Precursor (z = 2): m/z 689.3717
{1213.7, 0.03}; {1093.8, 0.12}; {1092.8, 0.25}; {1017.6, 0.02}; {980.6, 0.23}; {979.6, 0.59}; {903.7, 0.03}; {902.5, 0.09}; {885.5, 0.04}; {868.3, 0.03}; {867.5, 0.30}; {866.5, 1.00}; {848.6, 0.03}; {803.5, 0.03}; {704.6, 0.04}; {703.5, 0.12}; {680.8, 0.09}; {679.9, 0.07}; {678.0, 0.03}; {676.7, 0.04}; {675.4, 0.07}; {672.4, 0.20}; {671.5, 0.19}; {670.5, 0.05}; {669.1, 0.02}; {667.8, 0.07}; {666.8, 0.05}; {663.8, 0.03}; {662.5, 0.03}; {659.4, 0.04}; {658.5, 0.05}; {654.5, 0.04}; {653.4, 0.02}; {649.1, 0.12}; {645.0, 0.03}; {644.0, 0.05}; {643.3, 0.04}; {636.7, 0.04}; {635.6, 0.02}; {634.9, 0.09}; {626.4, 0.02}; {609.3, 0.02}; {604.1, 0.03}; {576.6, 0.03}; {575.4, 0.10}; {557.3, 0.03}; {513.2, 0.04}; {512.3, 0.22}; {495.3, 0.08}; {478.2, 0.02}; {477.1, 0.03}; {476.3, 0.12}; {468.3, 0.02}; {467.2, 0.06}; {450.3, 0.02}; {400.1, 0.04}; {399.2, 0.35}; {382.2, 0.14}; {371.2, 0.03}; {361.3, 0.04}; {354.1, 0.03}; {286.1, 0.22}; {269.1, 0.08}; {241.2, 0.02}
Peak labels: 361.3 = y3+ +TLK; 476.3 = y4+ +D; 575.4 = y5+ +V; 703.5 = y6+ +Q; 866.5 = y7+ +Y; 979.6 = y8+ +I; 1092.8 = y9+ +L; 604.1 = y10++ +N; 286.1 = b2+ +[Carbamidomethyl]-NN; 399.2 = b3+ +L; 512.3 = b4+ +I; 675.4 = b5+ +Y; 803.5 = b6+ +Q; 902.5 = b7+ +V; 1017.6 = b8+ +D; 557.3 = y5-H2O+; 848.6 = y7-H2O+; 269.1 = b2-NH3+; 382.2 = b3-NH3+; 495.3 = b4-NH3+; 885.5 = b7-NH3+; 1213.7 = b10-H2O+; 371.2 = a3+; 400.1 = b3+ isotope; 477.1 = y4+ isotope; 513.2 = b4+ isotope; 704.6 = y6+ isotope; 867.5 = y7+ isotope; 980.6 = y8+ isotope; 1093.8 = y9+ isotope
Candidate: [Carbamidomethyl]-NNLIYQVDTLK, probability 75%

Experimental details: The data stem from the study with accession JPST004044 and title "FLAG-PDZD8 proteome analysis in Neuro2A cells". Source species: Mus musculus. The study identifies proteins that associate with PDZD8 in mouse neuroblastoma Neuro2A cells. FLAG-PDZD8 complexes were immunopurified from cells stably expressing FLAG-PDZD8 or a control vector, and peptides found in the control were subtracted to define PDZD8 interactors. Conditions of this sample: strain: Neuro2A; material: cells; extract: FLAG immunoprecipitate. The protease used was trypsin. The data come from LTQ Orbitrap. Expect fragment mass errors of up to 0.5 m/z.